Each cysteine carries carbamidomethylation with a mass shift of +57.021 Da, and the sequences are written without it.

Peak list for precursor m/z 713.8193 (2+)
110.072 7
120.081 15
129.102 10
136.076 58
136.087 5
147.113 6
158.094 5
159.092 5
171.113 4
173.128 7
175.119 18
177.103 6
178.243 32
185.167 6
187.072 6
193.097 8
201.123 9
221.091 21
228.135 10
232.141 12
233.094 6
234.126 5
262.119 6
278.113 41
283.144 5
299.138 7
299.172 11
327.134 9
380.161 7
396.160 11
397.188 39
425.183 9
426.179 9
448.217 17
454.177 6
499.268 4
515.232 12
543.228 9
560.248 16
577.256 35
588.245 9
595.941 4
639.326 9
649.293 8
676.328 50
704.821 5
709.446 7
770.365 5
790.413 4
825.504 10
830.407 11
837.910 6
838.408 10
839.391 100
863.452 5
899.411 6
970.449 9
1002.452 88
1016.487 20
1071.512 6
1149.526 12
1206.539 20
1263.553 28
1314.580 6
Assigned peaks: 175.119 [y1 +R], 232.141 [y2 +G], 448.217 [y4 +SE], 577.256 [y5 +E], 676.328 [y6 +V], 839.391 [y7 +Y], 1002.452 [y8 +Y], 1149.526 [y9 +F], 1206.539 [y10 +G], 1263.553 [y11 +G], 221.091 [b2 +YG], 278.113 [b3 +G], 425.183 [b4 +F], 588.245 [b5 +Y], 158.094 [y1-17], 193.097 [a2], 397.188 [a4], 560.248 [a5], 704.821 [precursor-18^2], 187.072 [internal EG], 262.119 [internal GGF], 299.138 [internal YY-28], 327.134 [internal YY], 120.081 [immonium F], 136.076 [immonium Y]
Suggested sequence: YGGFYYVESEGR
Assignment confidence: 0.99
Alternative assignments: none in contention
Modified residues: none; Chemical formula: C66H87N15O21; Share of listed intensity explained: 67%; Precursor neutral mass: 1425.624 Da; Residues the ladder does not order: S9-E10

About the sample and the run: The biological source of the sample is Moorella thermoacetica ATCC 39073. Conditions of this sample: strain: ATCC 39073. Digestion of the proteins employed trypsin. Instrument: Orbitrap Fusion Lumos (fragmentation by HCD).